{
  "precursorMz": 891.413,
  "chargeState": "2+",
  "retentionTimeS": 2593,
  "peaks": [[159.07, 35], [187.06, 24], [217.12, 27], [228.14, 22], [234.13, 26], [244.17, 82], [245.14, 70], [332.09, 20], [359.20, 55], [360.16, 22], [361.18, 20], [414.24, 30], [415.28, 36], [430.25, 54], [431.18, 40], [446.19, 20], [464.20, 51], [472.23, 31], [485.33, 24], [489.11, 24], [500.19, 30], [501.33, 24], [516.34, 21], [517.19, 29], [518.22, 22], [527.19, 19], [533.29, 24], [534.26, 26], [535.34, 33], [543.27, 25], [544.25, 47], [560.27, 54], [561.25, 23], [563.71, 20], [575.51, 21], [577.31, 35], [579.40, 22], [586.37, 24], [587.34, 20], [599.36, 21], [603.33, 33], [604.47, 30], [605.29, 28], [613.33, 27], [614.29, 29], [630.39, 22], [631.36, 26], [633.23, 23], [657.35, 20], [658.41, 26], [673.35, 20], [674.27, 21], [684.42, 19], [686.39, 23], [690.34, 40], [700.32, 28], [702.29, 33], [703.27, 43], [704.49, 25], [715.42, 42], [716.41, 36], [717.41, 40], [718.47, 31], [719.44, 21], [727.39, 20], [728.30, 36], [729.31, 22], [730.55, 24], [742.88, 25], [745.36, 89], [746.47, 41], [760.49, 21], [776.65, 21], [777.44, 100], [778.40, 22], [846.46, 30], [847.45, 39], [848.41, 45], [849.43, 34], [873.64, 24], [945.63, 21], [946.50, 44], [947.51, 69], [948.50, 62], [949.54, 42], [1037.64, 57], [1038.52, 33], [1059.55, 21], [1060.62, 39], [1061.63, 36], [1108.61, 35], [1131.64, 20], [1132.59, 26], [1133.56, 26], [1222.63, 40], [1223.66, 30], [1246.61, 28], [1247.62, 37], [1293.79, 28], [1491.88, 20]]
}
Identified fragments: y2 +SK at 234.13; y4 +DD at 464.20; y5 +L at 577.31; y6 +L at 690.34; y7 +S at 777.44; y9 +FI at 1037.64; y10 +A at 1108.61; y11 +N at 1222.63; y12 +A at 1293.79; b4 at 489.11; b5 +A at 560.27; b6 +N at 674.27; b7 +A at 745.36; y2-NH3 at 217.12; y4-H2O at 446.19; y6-NH3 at 673.35; b2-H2O at 228.14; b5-NH3 at 543.27; b7-H2O at 727.39; b7-NH3 at 728.30; b5 iso1 at 561.25; b7 iso1 at 746.47; y7 iso1 at 778.40; y9 iso1 at 1038.52; y11 iso1 at 1223.66
Interpretation: [Carbamyl]-SDENANAFISLLDDSK - 0.40
Neutral mass: 1780.811 Da

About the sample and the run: Recorded for this sample: organism: enrichment culture (Acetobacterium wieringae and Comamonas sp.); material: cells; medium: H2/bicarbonate minimal medium; treatment: no isoprene; time: 10 days. The proteins had been digested by trypsin. Setup: Orbitrap Fusion Lumos, HCD. Expect fragment mass errors of up to 0.5 m/z.